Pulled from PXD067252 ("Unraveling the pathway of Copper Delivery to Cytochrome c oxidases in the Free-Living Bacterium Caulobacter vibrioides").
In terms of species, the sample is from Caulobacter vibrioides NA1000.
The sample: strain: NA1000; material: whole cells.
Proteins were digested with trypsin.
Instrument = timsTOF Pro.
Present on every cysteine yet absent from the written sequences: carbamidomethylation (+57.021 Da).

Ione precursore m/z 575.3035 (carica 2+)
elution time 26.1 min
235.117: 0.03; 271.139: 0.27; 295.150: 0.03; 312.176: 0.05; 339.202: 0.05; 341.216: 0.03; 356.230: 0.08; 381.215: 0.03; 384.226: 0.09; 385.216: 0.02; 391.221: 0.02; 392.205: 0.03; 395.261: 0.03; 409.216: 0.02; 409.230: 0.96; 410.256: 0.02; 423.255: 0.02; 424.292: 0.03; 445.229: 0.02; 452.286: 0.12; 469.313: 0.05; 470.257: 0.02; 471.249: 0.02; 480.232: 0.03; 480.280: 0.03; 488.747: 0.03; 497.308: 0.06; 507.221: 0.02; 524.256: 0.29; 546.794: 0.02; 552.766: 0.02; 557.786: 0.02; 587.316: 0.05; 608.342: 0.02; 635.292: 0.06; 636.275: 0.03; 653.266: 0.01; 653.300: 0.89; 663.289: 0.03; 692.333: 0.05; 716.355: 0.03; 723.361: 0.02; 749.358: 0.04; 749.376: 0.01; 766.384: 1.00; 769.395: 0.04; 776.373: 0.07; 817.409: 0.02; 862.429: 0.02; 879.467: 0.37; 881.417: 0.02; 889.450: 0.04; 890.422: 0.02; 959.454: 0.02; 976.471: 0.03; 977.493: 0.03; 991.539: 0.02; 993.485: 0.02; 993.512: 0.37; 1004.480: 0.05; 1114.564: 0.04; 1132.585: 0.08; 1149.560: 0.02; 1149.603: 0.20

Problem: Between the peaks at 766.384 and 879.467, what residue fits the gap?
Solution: The separation is 113.083, consistent with leucine or isoleucine (L/I) at residue mass 113.084.

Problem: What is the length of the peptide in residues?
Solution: 10 residues long.

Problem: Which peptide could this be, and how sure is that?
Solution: GVNLLEDPHR
ID confidence: 99%
Other candidates: none close

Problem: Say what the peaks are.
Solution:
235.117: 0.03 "internal PH"; 271.139: 0.27 "b3"; 295.150: 0.03 "y2-NH3"; 312.176: 0.05 "y2"; 339.202: 0.05 "?"; 341.216: 0.03 "internal NLL"; 356.230: 0.08 "a4"; 381.215: 0.03 "?"; 384.226: 0.09 "b4"; 385.216: 0.02 "?"; 391.221: 0.02 "y3-H2O"; 392.205: 0.03 "y3-NH3"; 395.261: 0.03 "?"; 409.216: 0.02 "?"; 409.230: 0.96 "y3"; 410.256: 0.02 "?"; 423.255: 0.02 "?"; 424.292: 0.03 "?"; 445.229: 0.02 "?"; 452.286: 0.12 "?"; 469.313: 0.05 "a5"; 470.257: 0.02 "?"; 471.249: 0.02 "?"; 480.232: 0.03 "?"; 480.280: 0.03 "b5-NH3"; 488.747: 0.03 "y8-NH3²⁺"; 497.308: 0.06 "b5"; 507.221: 0.02 "?"; 524.256: 0.29 "y4"; 546.794: 0.02 "y9²⁺"; 552.766: 0.02 "?"; 557.786: 0.02 "?"; 587.316: 0.05 "?"; 608.342: 0.02 "b6-H2O"; 635.292: 0.06 "y5-H2O"; 636.275: 0.03 "y5-NH3"; 653.266: 0.01 "?"; 653.300: 0.89 "y5"; 663.289: 0.03 "?"; 692.333: 0.05 "?"; 716.355: 0.03 "?"; 723.361: 0.02 "b7-H2O"; 749.358: 0.04 "y6-NH3"; 749.376: 0.01 "?"; 766.384: 1.00 "y6"; 769.395: 0.04 "?"; 776.373: 0.07 "?"; 817.409: 0.02 "?"; 862.429: 0.02 "?"; 879.467: 0.37 "y7"; 881.417: 0.02 "?"; 889.450: 0.04 "?"; 890.422: 0.02 "?"; 959.454: 0.02 "?"; 976.471: 0.03 "?"; 977.493: 0.03 "?"; 991.539: 0.02 "?"; 993.485: 0.02 "?"; 993.512: 0.37 "y8"; 1004.480: 0.05 "?"; 1114.564: 0.04 "?"; 1132.585: 0.08 "?"; 1149.560: 0.02 "?"; 1149.603: 0.20 "p"

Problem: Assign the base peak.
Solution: That peak, m/z 766.384, is y6: the last 6 residues (LEDPHR), charge 1+.